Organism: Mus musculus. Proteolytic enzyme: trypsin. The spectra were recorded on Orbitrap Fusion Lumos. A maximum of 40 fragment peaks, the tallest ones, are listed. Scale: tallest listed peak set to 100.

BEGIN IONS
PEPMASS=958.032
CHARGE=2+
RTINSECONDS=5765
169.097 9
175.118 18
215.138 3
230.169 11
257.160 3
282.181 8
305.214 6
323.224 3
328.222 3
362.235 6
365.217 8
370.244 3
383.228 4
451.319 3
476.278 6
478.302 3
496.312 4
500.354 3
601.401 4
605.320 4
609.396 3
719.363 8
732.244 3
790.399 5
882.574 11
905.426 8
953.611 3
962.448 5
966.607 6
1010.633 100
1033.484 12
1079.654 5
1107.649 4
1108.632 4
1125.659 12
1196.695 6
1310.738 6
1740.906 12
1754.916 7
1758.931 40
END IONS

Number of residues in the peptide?
Length: 16 residues.

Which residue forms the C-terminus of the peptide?
It is arginine (R).

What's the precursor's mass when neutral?
Using (m/z − 1.00728) × 2, the mass is 1914.049 Da.

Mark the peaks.
y1 = 175.118, y4 = 500.354, y5 = 601.401, y8 = 882.574, y9 = 953.611, y10 = 1010.633, y11 = 1125.659, y12 = 1196.695, y13 = 1310.738, b1 = 362.235, b2 = 476.278, b3 = 605.320, b4 = 719.363, b5 = 790.399, b6 = 905.426, b7 = 962.448, b8 = 1033.484, y2-NH3 = 257.160, y3-NH3 = 370.244, y11-H2O = 1107.649, y11-NH3 = 1108.632, int AP = 169.097, int IT = 215.138, int PAI = 282.181, int ITL = 328.222, int PAIT = 383.228, int PAITL = 496.312, int PAITLL = 609.396, cleaved tag = 305.214

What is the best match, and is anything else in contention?
* (+304.21)-GNENAN(+0.98)GAPAITLLVR [99%]

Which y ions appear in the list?
y1, y4, y5, y8, y9, y10, y11, y12 and y13.

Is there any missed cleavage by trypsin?
Missed cleavages: none.